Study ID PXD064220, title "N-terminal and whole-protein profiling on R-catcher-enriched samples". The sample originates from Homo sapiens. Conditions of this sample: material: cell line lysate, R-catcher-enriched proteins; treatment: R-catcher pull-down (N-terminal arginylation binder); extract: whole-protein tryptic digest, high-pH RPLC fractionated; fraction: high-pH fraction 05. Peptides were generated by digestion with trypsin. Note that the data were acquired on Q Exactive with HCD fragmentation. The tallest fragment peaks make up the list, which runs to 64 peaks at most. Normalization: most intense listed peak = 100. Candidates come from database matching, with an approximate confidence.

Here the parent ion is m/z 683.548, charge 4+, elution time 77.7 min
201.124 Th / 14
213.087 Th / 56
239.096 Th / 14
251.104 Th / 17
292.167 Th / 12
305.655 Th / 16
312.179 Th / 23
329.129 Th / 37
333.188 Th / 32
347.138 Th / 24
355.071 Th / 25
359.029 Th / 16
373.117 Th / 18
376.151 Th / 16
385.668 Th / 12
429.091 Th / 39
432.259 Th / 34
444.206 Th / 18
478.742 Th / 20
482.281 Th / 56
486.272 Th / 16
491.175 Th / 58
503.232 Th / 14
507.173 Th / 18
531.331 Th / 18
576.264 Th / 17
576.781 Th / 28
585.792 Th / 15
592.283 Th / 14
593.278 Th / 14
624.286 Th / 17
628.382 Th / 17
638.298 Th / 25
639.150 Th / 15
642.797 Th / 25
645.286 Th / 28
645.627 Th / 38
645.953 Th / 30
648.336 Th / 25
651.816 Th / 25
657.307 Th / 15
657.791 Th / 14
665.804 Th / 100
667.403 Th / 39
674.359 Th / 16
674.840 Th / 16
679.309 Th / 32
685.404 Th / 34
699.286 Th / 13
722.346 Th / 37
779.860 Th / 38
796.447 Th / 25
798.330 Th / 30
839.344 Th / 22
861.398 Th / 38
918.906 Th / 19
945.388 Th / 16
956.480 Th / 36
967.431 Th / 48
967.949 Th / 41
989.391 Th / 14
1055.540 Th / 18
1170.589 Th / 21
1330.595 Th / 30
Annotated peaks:
  213.087 int. PD
  292.167 b_2
  312.179 y_2
  329.129 int. C(+57.02)SV-H2O
  347.138 int. C(+57.02)SV
  373.117 int. C(+57.02)PD
  376.151 int. PDY
  444.206 y_11^3
  478.742 y_8^2
  482.281 y_4
  491.175 int. PDYD
  507.173 int. C(+57.02)SVC(+57.02)
  576.781 y_10-H2O^2
  585.792 y_10^2
  638.298 b_5
  645.286 y_16^3
  665.804 y_11^2
  667.403 y_6
  722.346 y_12^2
  779.860 y_13^2
  796.447 y_7
  798.330 b_6
  861.398 y_14^2
  918.906 y_15^2
  956.480 y_8
  967.431 y_16^2
  1055.540 y_9
  1170.589 y_10
  1330.595 y_11
Rank 1: YKC(+57.02)SVC(+57.02)PDYDLC(+57.02)S(+27.99)VC(+57.02)EGKGLHR
Posterior probability: 90%
Modified residues: carbamidomethylation on C3, carbamidomethylation on C6, carbamidomethylation on C12, formylation on S13 and carbamidomethylation on C15; Chemical formula: C113H175N33O38S4; Theoretical neutral mass: 2730.1659 Da; Intensity explained: 56%; Protein: Sequestosome-1 (SQSTM1, Q13501); Protein positions: 140-161; Protein's organism: Homo sapiens; Observed mass: 2730.163 Da